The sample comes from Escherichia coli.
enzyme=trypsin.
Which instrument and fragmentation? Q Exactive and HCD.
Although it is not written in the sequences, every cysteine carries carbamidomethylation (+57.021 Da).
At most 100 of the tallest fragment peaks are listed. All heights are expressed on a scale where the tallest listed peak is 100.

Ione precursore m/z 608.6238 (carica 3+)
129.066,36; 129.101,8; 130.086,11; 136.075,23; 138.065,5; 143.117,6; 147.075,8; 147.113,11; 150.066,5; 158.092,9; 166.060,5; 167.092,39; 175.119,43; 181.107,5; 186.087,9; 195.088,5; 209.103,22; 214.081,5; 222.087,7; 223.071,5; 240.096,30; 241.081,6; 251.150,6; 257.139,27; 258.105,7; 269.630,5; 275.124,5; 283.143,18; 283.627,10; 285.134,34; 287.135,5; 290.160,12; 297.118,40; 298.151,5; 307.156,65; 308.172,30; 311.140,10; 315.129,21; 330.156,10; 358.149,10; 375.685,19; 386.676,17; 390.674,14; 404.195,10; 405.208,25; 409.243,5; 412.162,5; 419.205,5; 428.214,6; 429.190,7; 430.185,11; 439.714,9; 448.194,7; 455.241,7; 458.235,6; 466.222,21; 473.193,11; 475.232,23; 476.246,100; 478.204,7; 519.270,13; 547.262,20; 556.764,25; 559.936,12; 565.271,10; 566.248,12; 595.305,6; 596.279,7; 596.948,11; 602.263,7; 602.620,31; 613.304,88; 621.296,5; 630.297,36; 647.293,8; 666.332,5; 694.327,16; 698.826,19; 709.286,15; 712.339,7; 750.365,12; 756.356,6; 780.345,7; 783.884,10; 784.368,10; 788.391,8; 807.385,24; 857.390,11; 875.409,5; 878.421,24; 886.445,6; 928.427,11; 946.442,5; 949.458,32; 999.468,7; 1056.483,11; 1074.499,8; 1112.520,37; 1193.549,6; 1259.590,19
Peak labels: 175.119 (y1 +R), 405.208 (y3 +TE), 476.246 (y4 +A), 613.304 (y5 +H), 307.156 (y5(2+)), 750.365 (y6 +H), 375.685 (y6(2+)), 807.385 (y7 +G), 404.195 (y7(2+)), 878.421 (y8 +A), 439.714 (y8(2+)), 949.458 (y9 +A), 475.232 (y9(2+)), 1112.520 (y10 +Y), 556.764 (y10(2+)), 1259.590 (y11 +F), 630.297 (y11(2+)), 698.826 (y12(2+) +H), 783.884 (y14(2+) +GL), 258.105 (b2 +EQ), 315.129 (b3 +G), 428.214 (b4 +L), 565.271 (b5 +H), 712.339 (b6 +F), 875.409 (b7 +Y), 946.442 (b8 +A), 1074.499 (b10 +AG), 158.092 (y1-17), 458.235 (y4-18), 596.279 (y5-17), 298.151 (y5-18(2+)), 621.296 (y11-18(2+)), 240.096 (b2-18), 241.081 (b2-17), 297.118 (b3-18), 547.262 (b5-18), 694.327 (b6-18), 857.390 (b7-18), 928.427 (b8-18), 999.468 (b9-18), 1056.483 (b10-18), 1193.549 (b11-18), 287.135 (a3), 602.620 (parent-18(3+)), 129.066 (internal AG), 167.092 (internal GH-28), 181.107 (internal HA-28), 186.087 (internal QG), 195.088 (internal GH), 209.103 (internal HA), 251.150 (internal LH), 257.139 (internal HF-28), 275.124 (internal HH), 283.143 (internal FY-28), 285.134 (internal HF), 308.172 (internal GLH), 311.140 (internal FY), 448.194 (internal HFY), 455.241 (internal GLHF), 136.075 (imm. Y)
Best candidate: EQGLHFYAAGHHATER
P(correct): 99%
Calculated monoisotopic mass: 1822.8499 Da
Matched intensity: 77%
Bond coverage: 13 of 15
Protein's organism: Escherichia coli
Neutral mass: 1822.850 Da
Residues the ladder does not order: E1-Q2, T14-E15